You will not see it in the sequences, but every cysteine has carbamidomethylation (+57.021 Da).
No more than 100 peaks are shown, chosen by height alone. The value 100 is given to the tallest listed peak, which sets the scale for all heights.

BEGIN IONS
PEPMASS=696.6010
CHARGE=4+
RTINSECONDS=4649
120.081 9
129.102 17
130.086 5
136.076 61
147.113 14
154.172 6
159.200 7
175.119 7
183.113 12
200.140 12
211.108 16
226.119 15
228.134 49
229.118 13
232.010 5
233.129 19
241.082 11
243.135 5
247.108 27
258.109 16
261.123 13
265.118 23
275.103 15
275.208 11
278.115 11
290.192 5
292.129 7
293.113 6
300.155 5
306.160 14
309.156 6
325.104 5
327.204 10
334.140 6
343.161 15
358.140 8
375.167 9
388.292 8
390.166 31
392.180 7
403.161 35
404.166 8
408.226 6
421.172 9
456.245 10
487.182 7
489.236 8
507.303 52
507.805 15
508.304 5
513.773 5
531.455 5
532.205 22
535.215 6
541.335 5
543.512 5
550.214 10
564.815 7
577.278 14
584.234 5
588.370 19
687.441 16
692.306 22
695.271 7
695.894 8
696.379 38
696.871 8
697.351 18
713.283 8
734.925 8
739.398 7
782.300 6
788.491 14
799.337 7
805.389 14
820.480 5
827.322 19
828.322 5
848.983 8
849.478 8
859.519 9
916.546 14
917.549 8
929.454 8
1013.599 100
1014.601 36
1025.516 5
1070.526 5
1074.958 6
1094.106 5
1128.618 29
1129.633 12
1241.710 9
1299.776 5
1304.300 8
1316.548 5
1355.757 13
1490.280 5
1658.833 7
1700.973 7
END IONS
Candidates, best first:
1. EYQEYNPYEVLNLDPGATVAEIKK (secure)
Theoretical neutral mass: 2782.3701 Da | Precursor error: +1.7 ppm | Intensity explained: 70% | From protein: Translocation protein SEC63 homolog (SEC63, Q9UGP8) | Residues: 99-122 | Measured neutral mass: 2782.375 Da
Peak identities: 129.102 [y1-H2O] | 130.086 [y1-NH3] | 136.076 [imm(Y)] | 147.113 [y1] | 200.140 [internal LN-CO] | 211.108 [internal EV-H2O] | 226.119 [internal PGA] | 228.134 [internal LN] | 229.118 [internal EV] | 233.129 [internal PY-CO] | 243.135 [internal EI] | 258.109 [internal QE] | 261.123 [internal PY] | 265.118 [a2] | 275.103 [b2-H2O] | 275.208 [y2] | 278.115 [internal YN] | 292.129 [internal YQ] | 293.113 [b2] | 300.155 [internal VAE] | 327.204 [internal VLN] | 343.161 [internal NLD] | 375.167 [internal YNP] | 388.292 [y3] | 390.166 [internal PYE] | 392.180 [internal YEV] | 403.161 [b3-H2O] | 404.166 [b3-H2O M+1] | 421.172 [b3] | 456.245 [internal EVLN] | 489.236 [internal PYEV] | 507.303 [y10^2] | 507.805 [y10^2 M+1] | 508.304 [y10^2 M+2] | 532.205 [b4-H2O] | 535.215 [internal QEYN] | 550.214 [b4] | 564.815 [y11^2] | 584.234 [internal YQEY] | 588.370 [y5] | 687.441 [y6] | 713.283 [b5] | 734.925 [y14^2] | 788.491 [y7] | 827.322 [b6] | 828.322 [b6 M+1] | 848.983 [y16^2] | 849.478 [y16^2 M+1] | 859.519 [y8] | 916.546 [y9] | 917.549 [y9 M+1] | 1013.599 [y10] | 1014.601 [y10 M+1] | 1128.618 [y11] | 1241.710 [y12] | 1355.757 [y13]

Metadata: Organism of origin: Homo sapiens. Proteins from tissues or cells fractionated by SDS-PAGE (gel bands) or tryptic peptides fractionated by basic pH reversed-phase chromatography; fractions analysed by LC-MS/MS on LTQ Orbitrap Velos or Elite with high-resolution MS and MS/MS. Sample conditions: clinical group: histologically normal; time: adult; material: pancreas; extract: basic reversed-phase peptide fractionation; method: basic reversed-phase fractionation, LTQ Orbitrap Elite; fraction: 14. The enzyme used for digestion was trypsin. The data were collected using HCD fragmentation.